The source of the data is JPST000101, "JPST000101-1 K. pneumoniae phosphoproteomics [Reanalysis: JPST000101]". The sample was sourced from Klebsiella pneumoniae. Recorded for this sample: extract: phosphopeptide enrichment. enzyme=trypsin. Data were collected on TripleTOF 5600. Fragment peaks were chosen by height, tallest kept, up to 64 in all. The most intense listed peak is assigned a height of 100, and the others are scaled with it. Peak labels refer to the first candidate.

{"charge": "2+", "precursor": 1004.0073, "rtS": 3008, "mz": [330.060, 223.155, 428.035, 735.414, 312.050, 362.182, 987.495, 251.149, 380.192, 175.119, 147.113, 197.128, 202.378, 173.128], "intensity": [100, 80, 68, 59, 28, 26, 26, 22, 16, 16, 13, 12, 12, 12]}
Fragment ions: 175.119 = y1; 735.414 = y6; 987.495 = y8; 251.149 = b2; 380.192 = b3; 362.182 = b3-H2O; 223.155 = a2
Proposed sequence: HIEINGENLHDYLGVQR 90%
Modifications: none | Formula: C87H135N27O28 | Calculated monoisotopic mass: 2005.9970 Da | Precursor error: +1.5 ppm | Matched intensity: 50% | Order taken from the database: H1-I2, I4-L9, H10-D11, Y12-Q16